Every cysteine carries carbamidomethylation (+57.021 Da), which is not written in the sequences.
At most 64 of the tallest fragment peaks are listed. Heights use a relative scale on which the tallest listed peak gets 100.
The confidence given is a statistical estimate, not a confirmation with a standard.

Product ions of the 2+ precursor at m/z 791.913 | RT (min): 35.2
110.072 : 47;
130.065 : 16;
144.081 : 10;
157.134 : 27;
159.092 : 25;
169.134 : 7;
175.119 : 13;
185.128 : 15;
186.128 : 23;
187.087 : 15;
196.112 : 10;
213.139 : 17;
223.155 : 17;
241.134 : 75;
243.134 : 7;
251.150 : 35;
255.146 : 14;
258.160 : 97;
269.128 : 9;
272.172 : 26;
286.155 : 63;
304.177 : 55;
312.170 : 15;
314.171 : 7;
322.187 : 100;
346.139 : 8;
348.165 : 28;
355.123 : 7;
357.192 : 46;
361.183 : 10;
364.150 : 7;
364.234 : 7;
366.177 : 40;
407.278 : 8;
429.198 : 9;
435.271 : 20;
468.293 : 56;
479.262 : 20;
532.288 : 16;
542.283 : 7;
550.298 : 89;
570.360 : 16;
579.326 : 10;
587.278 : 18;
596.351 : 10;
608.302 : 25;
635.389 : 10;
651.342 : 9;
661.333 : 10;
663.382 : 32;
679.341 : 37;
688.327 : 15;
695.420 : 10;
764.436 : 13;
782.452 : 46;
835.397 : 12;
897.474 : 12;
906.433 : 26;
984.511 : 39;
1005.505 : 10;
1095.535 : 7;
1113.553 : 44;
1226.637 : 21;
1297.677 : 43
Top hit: WVAIESDSVQPVPR
Confidence: confident, 99%
Elemental formula: C71H111N19O22 | Calculated monoisotopic mass: 1581.8151 Da | Explained intensity: 38% | Protein match: Beta-Ala-His dipeptidase (CNDP1, Q96KN2) | Residues: 56-69 | Residues the ladder does not order: W1-V2, P11-V12
Peaks accounted for: 159.092 [Imm-W], 175.119 [y1], 255.146 [y2-NH3], 258.160 [a2], 272.172 [y2], 286.155 [b2], 314.171 [int. AIE], 357.192 [b3], 468.293 [y4], 579.326 [y5-NH3], 596.351 [y5], 695.420 [y6], 764.436 [y7-H2O], 782.452 [y7], 897.474 [y8], 984.511 [y9], 1095.535 [y10-H2O], 1113.553 [y10], 1226.637 [y11], 1297.677 [y12]

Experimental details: Sampled organism(s): Homo sapiens. Precursors were fragmented using HCD.